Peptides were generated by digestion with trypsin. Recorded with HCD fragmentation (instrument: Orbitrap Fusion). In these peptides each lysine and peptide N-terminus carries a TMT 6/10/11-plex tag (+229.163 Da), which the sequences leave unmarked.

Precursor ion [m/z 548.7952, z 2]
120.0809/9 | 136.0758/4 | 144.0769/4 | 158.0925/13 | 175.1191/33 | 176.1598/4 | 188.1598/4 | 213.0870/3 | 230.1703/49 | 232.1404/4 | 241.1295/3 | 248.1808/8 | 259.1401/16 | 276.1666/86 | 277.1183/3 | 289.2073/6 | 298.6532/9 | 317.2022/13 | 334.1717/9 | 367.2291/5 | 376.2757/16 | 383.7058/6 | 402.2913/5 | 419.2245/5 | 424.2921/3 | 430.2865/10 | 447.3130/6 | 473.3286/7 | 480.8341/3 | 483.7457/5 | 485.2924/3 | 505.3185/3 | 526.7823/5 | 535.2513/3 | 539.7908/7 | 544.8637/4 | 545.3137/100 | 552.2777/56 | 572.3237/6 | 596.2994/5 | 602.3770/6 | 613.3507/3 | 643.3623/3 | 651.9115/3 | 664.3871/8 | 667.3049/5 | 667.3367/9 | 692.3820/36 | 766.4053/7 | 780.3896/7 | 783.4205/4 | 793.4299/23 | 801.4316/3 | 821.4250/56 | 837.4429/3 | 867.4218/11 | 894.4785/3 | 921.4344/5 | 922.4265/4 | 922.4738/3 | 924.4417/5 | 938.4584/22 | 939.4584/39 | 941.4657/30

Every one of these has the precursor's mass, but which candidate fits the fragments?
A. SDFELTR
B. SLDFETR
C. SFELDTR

Candidate B.

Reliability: 0.99
Assigned peaks:
175.12,y(1)
276.17,y(2)
552.28,y(4)
667.30,y(5)
780.39,y(6)
317.20,b(1)
430.29,b(2)
545.31,b(3)
692.38,b(4)
821.43,b(5)
922.47,b(6)
158.09,y(1)-NH3
259.14,y(2)-NH3
535.25,y(4)-NH3
289.21,a(1)
402.29,a(2)
664.39,a(4)
793.43,a(5)
894.48,a(6)
539.79,prec-H2O++
277.12,internal-FE
120.08,F immonium
230.17,whole tag